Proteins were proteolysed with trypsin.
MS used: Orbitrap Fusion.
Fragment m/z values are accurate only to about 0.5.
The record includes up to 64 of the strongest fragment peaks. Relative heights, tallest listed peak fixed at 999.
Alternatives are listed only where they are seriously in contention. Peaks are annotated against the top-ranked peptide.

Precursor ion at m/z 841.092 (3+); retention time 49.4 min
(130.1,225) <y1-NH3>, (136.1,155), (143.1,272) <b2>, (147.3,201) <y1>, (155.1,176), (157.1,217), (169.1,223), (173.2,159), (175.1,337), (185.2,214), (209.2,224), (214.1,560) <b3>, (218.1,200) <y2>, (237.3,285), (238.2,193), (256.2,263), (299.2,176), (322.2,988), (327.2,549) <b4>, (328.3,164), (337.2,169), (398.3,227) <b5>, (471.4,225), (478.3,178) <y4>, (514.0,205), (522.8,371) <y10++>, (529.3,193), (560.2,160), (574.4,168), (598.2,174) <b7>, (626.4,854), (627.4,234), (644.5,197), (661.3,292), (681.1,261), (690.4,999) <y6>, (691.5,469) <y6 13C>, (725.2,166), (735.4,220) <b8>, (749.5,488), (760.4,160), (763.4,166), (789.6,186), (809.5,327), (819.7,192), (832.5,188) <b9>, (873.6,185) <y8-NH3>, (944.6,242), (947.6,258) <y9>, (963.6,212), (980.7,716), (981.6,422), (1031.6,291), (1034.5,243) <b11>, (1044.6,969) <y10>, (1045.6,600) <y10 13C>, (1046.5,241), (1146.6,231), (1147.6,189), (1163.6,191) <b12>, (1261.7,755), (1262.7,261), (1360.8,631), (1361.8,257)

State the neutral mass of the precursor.
2520.254 Da = 3 × (m/z − 1.00728).

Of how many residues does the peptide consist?
Residue count: 25.

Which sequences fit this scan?
AAALAAEHPTTENTVPGTVPDM[+15.9949]LAK
ID confidence: 0.99